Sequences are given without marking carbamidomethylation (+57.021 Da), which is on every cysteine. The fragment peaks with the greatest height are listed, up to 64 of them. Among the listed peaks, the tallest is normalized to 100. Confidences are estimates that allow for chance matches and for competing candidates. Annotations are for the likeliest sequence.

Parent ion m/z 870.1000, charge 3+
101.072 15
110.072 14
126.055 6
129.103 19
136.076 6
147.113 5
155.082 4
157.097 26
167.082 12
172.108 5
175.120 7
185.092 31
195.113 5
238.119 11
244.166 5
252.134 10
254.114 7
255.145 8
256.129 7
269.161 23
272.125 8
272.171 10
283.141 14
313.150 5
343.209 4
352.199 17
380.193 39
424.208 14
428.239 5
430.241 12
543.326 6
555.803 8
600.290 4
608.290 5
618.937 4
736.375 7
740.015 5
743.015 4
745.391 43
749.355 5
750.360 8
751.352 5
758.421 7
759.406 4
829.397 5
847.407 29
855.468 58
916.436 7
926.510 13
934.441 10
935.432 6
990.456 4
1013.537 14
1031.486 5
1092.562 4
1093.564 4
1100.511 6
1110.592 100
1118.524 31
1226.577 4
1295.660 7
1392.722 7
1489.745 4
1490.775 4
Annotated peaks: y1 +R = 175.12; y2 +P = 272.17; y3 +A = 343.21; y3(2+) = 172.11; y4 +S = 430.24; y5 +L = 543.33; y7 +SQ = 758.42; y8 +P = 855.47; y8(2+) = 428.24; y9 +A = 926.51; y10 +S = 1013.54; y11 +P = 1110.59; y11(2+) = 555.80; y13 +GQ = 1295.66; y14 +P = 1392.72; y15(2+) +P = 745.39; b2 +SP = 185.09; b3 +S = 272.13; b10 = 990.46; b11 +Q = 1118.52; b12(2+) +P = 608.29; b15(2+) +PGQ = 749.36; y2-NH3 = 255.15; y11-NH3 = 1093.56; b2-H2O = 167.08; b3-H2O = 254.11; b11-H2O = 1100.51; b19-H2O(2+) = 916.44; a2 = 157.10; int PG = 155.08; int PP = 195.11; int PSA-H2O = 238.12; int PPG = 252.13; int PSA = 256.13; int GQP = 283.14; int QPS = 313.15; int GQPP = 380.19; immonium Q = 101.07; immonium H = 110.07
Likeliest peptide: SPSPPTQHTGQPPGQPSAPSQLSAPR as its M+1 isotope
Confidence: 0.90
PTMs: none
Theoretical neutral mass: 2606.2837 Da
Intensity explained: 74%
Bond coverage: 16 of 25
Source protein: Rho GTPase-activating protein 17 (ARHGAP17, Q68EM7)
Residues: 674-699
Taxon: Homo sapiens
Order taken from the database: S1-P2, P4-G10, G14-Q15, S20-Q21

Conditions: The material is from Homo sapiens. Conditions of this sample: material: peripheral blood mononuclear cells; treatment: inflammatory stimulation; extract: nuclear proteins; method: Q Exactive LC-MS/MS. The proteins had been digested by trypsin. The data were collected using HCD fragmentation.